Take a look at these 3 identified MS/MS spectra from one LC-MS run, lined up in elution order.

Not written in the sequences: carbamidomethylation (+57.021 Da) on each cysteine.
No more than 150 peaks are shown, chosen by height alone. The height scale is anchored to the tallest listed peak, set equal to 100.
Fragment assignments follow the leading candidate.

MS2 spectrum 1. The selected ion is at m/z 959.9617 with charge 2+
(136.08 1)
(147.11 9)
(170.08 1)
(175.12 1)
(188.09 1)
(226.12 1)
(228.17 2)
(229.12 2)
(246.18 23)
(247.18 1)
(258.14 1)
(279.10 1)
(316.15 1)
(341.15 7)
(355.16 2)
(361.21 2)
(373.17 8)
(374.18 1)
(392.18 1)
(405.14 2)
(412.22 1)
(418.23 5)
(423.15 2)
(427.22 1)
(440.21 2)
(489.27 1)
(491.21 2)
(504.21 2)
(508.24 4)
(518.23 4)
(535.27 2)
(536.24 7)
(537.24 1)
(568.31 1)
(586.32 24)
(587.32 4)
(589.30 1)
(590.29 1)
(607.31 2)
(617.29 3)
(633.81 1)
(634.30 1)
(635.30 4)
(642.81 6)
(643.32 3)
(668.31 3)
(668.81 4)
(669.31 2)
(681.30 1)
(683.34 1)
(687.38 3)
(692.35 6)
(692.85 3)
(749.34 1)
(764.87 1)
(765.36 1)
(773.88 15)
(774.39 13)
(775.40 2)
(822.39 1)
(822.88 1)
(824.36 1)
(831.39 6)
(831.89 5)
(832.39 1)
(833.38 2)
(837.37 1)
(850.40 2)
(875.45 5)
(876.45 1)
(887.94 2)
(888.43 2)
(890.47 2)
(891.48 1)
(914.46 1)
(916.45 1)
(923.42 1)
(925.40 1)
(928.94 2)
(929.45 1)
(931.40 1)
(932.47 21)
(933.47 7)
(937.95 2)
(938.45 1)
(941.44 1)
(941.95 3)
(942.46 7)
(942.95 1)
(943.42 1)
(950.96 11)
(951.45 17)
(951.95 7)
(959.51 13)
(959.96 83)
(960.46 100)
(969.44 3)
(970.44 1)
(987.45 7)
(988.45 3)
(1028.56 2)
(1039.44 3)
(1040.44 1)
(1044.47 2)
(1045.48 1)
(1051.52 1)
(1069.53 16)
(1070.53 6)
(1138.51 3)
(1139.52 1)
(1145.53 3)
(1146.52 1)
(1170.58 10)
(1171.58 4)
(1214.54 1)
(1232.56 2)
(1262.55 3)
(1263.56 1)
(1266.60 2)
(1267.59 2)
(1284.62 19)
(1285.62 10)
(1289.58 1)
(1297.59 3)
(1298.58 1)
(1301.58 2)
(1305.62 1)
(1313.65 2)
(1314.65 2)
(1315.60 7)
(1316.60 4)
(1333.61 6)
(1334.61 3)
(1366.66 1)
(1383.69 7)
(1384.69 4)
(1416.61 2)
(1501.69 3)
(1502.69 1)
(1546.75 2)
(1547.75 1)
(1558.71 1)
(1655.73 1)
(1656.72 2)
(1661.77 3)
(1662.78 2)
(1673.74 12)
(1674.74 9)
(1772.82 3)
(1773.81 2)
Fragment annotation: 147.11 = y1 +K; 246.18 = y2 +V; 361.21 = y3 +D; 418.23 = y4 +G; 489.27 = y5 +A; 586.32 = y6 +P; 875.45 = y9 +TST; 932.47 = y10 +G; 1069.53 = y11 +H; 535.27 = y11 2+; 1170.58 = y12 +T; 1284.62 = y13 +N; 642.81 = y13 2+; 1383.69 = y14 +V; 692.35 = y14 2+; 1546.75 = y15 +Y; 773.88 = y15 2+; 1661.77 = y16 +D; 831.39 = y16 2+; 887.94 = y17 2+ +I; 258.14 = b3 +GSI; 373.17 = b4 +D; 536.24 = b5 +Y; 635.30 = b6 +V; 749.34 = b7 +N; 850.40 = b8 +T; 987.45 = b9 +H; 1044.47 = b10 +G; 1145.53 = b11 +T; 1232.56 = b12 +S; 1333.61 = b13 +T; 1501.69 = b15 +PA; 1558.71 = b16 +G; 1673.74 = b17 +D; 837.37 = b17 2+; 1772.82 = b18 +V; 228.17 = y2-H2O; 568.31 = y6-H2O; 914.46 = y10-H2O; 1051.52 = y11-H2O; 1266.60 = y13-H2O; 1267.59 = y13-NH3; 633.81 = y13-H2O 2+; 634.30 = y13-NH3 2+; 1366.66 = y14-NH3; 683.34 = y14-H2O 2+; 764.87 = y15-H2O 2+; 765.36 = y15-NH3 2+; 822.39 = y16-H2O 2+; 355.16 = b4-H2O; 518.23 = b5-H2O; 617.29 = b6-H2O; 969.44 = b9-H2O; 1214.54 = b12-H2O; 1315.60 = b13-H2O; 1655.73 = b17-H2O; 1656.72 = b17-NH3; 508.24 = a5; 607.31 = a6; 1305.62 = a13; 950.96 = p-H2O 2+; 951.45 = p-NH3 2+; 959.96 = p 2+; 226.12 = internal PAG; 229.12 = internal ID; 279.10 = internal DY; 316.15 = internal SID; 341.15 = internal PAGD; 392.18 = internal IDY; 440.21 = internal PAGDV; 136.08 = immonium Y; 247.18 = y2 iso1; 374.18 = b4 iso1; 537.24 = b5 iso1; 587.32 = y6 iso1; 643.32 = y13 2+ iso1; 692.85 = y14 2+ iso1; 774.39 = y15 2+ iso1; 822.88 = y16-H2O 2+ iso1; 831.89 = y16 2+ iso1; 832.39 = y16 2+ iso2; 876.45 = y9 iso1; 888.43 = y17 2+ iso1; 933.47 = y10 iso1; 951.95 = p-NH3 2+ iso1; 960.46 = p 2+ iso1; 970.44 = b9-H2O iso1; 988.45 = b9 iso1; 1045.48 = b10 iso1; 1070.53 = y11 iso1; 1146.52 = b11 iso1; 1171.58 = y12 iso1; 1285.62 = y13 iso1; 1316.60 = b13-H2O iso1; 1334.61 = b13 iso1; 1384.69 = y14 iso1; 1502.69 = b15 iso1; 1547.75 = y15 iso1; 1662.78 = y16 iso1; 1674.74 = b17 iso1; 1773.81 = b18 iso1
Rank 1: GSIDYVNTHGTSTPAGDVK (99%)
Molecular formula: C81H127N23O31 | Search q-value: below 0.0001

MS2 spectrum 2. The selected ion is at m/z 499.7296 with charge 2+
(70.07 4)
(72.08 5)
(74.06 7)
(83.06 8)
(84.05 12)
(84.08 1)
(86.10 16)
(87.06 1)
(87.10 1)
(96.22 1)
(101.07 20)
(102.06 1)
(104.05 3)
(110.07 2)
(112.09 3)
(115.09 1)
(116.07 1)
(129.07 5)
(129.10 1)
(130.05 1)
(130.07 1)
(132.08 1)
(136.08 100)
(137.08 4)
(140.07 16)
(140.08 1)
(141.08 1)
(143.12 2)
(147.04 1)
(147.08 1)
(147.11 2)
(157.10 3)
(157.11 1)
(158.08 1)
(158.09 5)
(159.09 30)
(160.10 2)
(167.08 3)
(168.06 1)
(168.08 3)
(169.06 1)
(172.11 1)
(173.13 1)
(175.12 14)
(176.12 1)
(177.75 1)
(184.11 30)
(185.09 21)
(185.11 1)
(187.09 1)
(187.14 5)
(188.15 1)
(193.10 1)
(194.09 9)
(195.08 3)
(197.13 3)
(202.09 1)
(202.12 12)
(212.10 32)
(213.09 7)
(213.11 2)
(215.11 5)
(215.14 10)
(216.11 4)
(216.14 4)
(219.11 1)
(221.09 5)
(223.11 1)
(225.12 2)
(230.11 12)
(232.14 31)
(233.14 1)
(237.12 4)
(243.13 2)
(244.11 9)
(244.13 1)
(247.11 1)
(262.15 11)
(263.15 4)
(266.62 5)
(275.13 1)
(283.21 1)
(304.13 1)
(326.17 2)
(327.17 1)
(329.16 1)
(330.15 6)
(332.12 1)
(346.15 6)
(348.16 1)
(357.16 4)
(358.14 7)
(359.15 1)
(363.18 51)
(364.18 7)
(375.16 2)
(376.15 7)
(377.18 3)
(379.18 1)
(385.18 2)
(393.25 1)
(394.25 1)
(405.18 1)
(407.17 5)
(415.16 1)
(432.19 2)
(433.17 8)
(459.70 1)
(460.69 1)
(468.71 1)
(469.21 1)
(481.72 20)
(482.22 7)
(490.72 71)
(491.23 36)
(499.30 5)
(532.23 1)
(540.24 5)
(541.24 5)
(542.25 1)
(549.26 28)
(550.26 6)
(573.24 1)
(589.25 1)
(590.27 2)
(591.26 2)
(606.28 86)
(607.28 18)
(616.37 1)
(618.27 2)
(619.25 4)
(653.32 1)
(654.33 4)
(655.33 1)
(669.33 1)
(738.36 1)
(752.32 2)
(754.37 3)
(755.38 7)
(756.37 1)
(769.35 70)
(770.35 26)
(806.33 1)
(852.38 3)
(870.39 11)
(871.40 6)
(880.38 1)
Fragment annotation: 175.12 = y1 +R; 232.14 = y2 +G; 363.18 = y3 +M; 549.26 = y4 +W; 275.13 = y4 2+; 606.28 = y5 +G; 769.35 = y6 +Y; 385.18 = y6 2+; 870.39 = y7 +T; 230.11 = b2 +QT; 157.11 = y1-H2O; 158.09 = y1-NH3; 215.11 = y2-NH3; 346.15 = y3-NH3; 532.23 = y4-NH3; 266.62 = y4-NH3 2+; 589.25 = y5-NH3; 752.32 = y6-NH3; 852.38 = y7-H2O; 212.10 = b2-H2O; 213.09 = b2-NH3; 375.16 = b3-H2O; 376.15 = b3-NH3; 432.19 = b4-H2O; 433.17 = b4-NH3; 618.27 = b5-H2O; 619.25 = b5-NH3; 806.33 = b7-H2O; 101.07 = a1; 202.12 = a2; 490.72 = p-H2O 2+; 193.10 = internal YG-CO; 216.11 = internal GW-CO; 221.09 = internal YG; 244.11 = internal GW; 407.17 = internal YGW; 74.06 = immonium T; 84.05 = immonium Q-NH3; 104.05 = immonium M; 112.09 = immonium R-NH3; 136.08 = immonium Y; 159.09 = immonium W; 137.08 = immonium Y iso1; 160.10 = immonium W iso1; 176.12 = y1 iso1; 213.11 = b2-H2O iso1; 233.14 = y2 iso1; 364.18 = y3 iso1; 491.23 = p-H2O 2+ iso1; 550.26 = y4 iso1; 607.28 = y5 iso1; 770.35 = y6 iso1; 871.40 = y7 iso1
Rank 1: QTYGWMGR (99%)
Molecular formula: C44H63N13O12S | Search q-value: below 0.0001
Likely interfering peptide: ELTLYDSR, 2+, precursor 498.75. Ions: 243.13 = b2; 262.15 = y2; 377.18 = y3; 540.24 = y4; 653.32 = y5; 754.37 = y6

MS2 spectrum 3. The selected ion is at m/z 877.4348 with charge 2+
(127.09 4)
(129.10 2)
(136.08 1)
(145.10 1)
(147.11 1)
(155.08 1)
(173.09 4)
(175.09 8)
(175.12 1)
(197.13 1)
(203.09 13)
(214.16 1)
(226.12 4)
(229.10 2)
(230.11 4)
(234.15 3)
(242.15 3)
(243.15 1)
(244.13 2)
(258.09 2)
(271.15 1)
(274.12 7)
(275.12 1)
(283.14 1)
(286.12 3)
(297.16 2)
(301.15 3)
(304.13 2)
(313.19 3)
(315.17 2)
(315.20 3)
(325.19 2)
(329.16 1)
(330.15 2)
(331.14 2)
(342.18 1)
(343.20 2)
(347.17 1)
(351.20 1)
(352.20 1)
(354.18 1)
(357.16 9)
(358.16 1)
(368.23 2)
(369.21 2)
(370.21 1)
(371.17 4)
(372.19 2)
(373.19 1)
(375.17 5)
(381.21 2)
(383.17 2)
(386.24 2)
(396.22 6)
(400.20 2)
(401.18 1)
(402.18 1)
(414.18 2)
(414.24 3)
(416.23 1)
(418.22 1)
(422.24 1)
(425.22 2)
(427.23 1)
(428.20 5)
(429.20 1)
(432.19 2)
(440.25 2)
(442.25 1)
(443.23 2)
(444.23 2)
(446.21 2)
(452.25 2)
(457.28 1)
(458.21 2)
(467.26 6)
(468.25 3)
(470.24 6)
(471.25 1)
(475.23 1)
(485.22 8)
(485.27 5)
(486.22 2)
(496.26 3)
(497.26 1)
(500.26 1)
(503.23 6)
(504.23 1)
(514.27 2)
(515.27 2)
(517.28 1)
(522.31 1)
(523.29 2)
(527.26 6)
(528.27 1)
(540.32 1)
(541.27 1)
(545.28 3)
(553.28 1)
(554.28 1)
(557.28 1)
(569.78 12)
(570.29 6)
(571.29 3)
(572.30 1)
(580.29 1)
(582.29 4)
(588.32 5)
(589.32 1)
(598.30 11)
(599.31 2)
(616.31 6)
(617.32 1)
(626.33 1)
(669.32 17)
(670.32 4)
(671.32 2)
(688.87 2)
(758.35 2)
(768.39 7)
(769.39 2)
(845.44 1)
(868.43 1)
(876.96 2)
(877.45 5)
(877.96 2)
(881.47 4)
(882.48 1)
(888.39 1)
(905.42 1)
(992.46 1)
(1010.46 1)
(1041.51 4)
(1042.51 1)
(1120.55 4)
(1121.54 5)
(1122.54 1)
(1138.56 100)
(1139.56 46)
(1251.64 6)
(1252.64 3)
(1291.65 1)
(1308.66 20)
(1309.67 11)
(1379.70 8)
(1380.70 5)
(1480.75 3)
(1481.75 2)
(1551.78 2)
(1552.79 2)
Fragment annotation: 147.11 = y1 +K; 234.15 = y2 +S; 381.21 = y3 +F; 468.25 = y4 +S; 582.29 = y5 +N; 669.32 = y6 +S; 768.39 = y7 +V; 881.47 = y8 +L; 1041.51 = y9 +C; 1138.56 = y10 +P; 569.78 = y10 2+; 1251.64 = y11 +L; 626.33 = y11 2+; 1308.66 = y12 +G; 1379.70 = y13 +A; 1480.75 = y14 +T; 1551.78 = y15 +A; 203.09 = b2 +AM; 274.12 = b3 +A; 375.17 = b4 +T; 446.21 = b5 +A; 503.23 = b6 +G; 616.31 = b7 +L; 129.10 = y1-H2O; 1120.55 = y10-H2O; 1121.54 = y10-NH3; 1291.65 = y12-NH3; 357.16 = b4-H2O; 428.20 = b5-H2O; 485.22 = b6-H2O; 598.30 = b7-H2O; 175.09 = a2; 347.17 = a4; 418.22 = a5; 475.23 = a6; 588.32 = a7; 868.43 = p-H2O 2+; 145.10 = internal AT-CO; 155.08 = internal AT-H2O; 173.09 = internal AT; 226.12 = internal ATA-H2O; 230.11 = internal TAG; 242.15 = internal AGL; 244.13 = internal ATA; 258.09 = internal PC; 283.14 = internal VSN-H2O; 286.12 = internal MAT-H2O; 301.15 = internal VSN; 304.13 = internal MAT; 343.20 = internal TAGL; 371.17 = internal LPC; 373.19 = internal CLV; 414.24 = internal LVSN; 470.24 = internal PCLV; 557.28 = internal PCLVS; 671.32 = internal PCLVSN; 243.15 = internal AGL iso1; 275.12 = b3 iso1; 358.16 = b4-H2O iso1; 429.20 = b5-H2O iso1; 471.25 = internal PCLV iso1; 486.22 = b6-H2O iso1; 504.23 = b6 iso1; 570.29 = y10 2+ iso1; 589.32 = a7 iso1; 599.31 = b7-H2O iso1; 617.32 = b7 iso1; 670.32 = y6 iso1; 769.39 = y7 iso1; 882.48 = y8 iso1; 1042.51 = y9 iso1; 1122.54 = y10-NH3 iso1; 1139.56 = y10 iso1; 1252.64 = y11 iso1; 1309.67 = y12 iso1; 1380.70 = y13 iso1; 1481.75 = y14 iso1; 1552.79 = y15 iso1
Rank 1: AMATAGLPCLVSNSFSK (99%)
Molecular formula: C75H124N20O24S2 | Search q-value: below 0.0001

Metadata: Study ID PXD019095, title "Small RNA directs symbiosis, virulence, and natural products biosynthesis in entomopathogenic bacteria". organism=Photorhabdus laumondii. The sample was digested using trypsin. These spectra were measured on Q Exactive.